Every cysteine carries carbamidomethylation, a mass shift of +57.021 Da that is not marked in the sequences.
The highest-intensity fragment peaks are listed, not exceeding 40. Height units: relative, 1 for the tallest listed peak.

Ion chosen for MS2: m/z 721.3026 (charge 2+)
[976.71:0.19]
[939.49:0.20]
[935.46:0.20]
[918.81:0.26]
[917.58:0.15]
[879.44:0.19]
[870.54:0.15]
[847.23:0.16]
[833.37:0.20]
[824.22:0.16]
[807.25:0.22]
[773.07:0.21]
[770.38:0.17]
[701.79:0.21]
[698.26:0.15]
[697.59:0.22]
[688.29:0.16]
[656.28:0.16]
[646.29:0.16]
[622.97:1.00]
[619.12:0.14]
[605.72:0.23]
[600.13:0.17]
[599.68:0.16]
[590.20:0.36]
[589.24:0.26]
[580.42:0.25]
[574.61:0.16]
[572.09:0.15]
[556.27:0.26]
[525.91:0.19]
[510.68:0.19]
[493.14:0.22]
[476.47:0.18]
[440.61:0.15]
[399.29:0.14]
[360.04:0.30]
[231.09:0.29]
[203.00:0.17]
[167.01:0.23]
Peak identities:
a2: 203.00
b2: 231.09
b3: 360.04
y6-17: 688.29
b7-18: 833.37
y8: 935.46
Rank 1: DDEFETNEDTVK 90%
Chemical formula: C59H88N14O28
Precursor mass error: +1.0 ppm
Matched intensity: 15%
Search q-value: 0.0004
Neutral mass: 1440.591 Da

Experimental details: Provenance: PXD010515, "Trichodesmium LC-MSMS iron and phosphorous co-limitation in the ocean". Taxonomy: Trichodesmium erythraeum IMS101. Recorded for this sample: strain: IMS101. The digestion used trypsin. Spectra from Orbitrap Fusion. Low-resolution MS/MS; allow 0.5 m/z on fragment masses.